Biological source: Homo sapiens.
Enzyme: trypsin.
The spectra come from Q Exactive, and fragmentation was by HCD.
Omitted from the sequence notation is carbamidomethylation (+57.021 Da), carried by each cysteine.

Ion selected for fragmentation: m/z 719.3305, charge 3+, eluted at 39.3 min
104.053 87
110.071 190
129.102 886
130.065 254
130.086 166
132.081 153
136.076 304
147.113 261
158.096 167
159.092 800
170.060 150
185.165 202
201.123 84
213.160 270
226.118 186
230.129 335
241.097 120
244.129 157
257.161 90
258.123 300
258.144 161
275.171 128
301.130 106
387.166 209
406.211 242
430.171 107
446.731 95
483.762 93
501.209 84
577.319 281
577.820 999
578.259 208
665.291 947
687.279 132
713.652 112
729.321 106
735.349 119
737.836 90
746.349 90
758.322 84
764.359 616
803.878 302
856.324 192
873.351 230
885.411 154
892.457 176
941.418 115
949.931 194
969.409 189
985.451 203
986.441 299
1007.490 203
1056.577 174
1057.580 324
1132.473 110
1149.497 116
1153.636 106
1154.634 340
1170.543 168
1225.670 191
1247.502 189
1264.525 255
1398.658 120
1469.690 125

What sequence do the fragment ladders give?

Charge 3+ and m/z 719.3305 put the neutral mass of the precursor at 2154.970 Da.

y fragments, read from the C-terminus, starting with one water and one proton (19.018):
y1 147.113: +128.095 = K
y2 275.171: +128.058 = Q
y3 406.211: +131.040 = M
y5 578.259: +172.048 = a gap consistent with D + G
y6 665.291: +87.032 = S
y7 764.359: +99.068 = V
y8 892.457: +128.098 = K
y9 1007.490: +115.033 = D
y10 1170.543: +163.053 = Y
y12 1398.658: +228.115 = a gap consistent with D + L/I, or E + V
y13 1469.690: +71.032 = A
Interval from the last y ion to the full peptide (MH+): 686.29 = residues not identified by this step

b series | from N-terminus | start H+ (1.007):
b2 258.123: +257.116 = a gap consistent with A + W, or E + Q
b3 387.166: +129.043 = E
b ion 758.322: +371.156 = residues not identified by this step
b ion 873.351: +115.029 = D
b ion 986.441: +113.090 = L/I
b ion 1149.497: +163.056 = Y
b ion 1264.525: +115.028 = D

The complement of y 1469.690 lies 300.13 from b 387.166: a gap consistent with H + Y, or N + W

Together the steps give {257.116}E{300.13}ADLYDKVS{172.048}MQK, with each open stretch written as its mass. Leu and Ile weigh the same, so both are written L.

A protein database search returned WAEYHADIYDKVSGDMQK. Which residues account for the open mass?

257.116: WA, 257.116 by calculation
300.13: YH, 300.122 by calculation
172.048: GD, 172.048 by calculation
Its calculated mass is 2154.968 Da, and the precursor gives 2154.970.

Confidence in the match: 99%
Assignments: 665.291 = y6, 129.102 = y1-H2O, 159.092 = imm. W, 764.359 = y7, 230.129 = a2, 136.076 = imm. Y, 803.878 = y14²⁺, 258.123 = b2, 986.441 = b8, 147.113 = y1, 1264.525 = b10, 406.211 = y3, 873.351 = b7, 387.166 = b3, 578.259 = y5, 985.451 = y17²⁺, 1007.490 = y9, 949.931 = y16²⁺, 110.071 = imm. H, 892.457 = y8, 1170.543 = y10, 130.086 = y1-NH3, 258.144 = y2-NH3, 244.129 = int DK, 885.411 = y15²⁺, 275.171 = y2, 1469.690 = y13, 1398.658 = y12, 735.349 = y13²⁺, 1149.497 = b9, 713.652 = prec-NH3³⁺, 430.171 = int EYH, 301.130 = int YH, 446.731 = y8²⁺, 257.161 = y2-H2O, 746.349 = b12²⁺, 737.836 = b12-NH3²⁺, 104.053 = imm. M, 501.209 = int AEYH, 758.322 = b6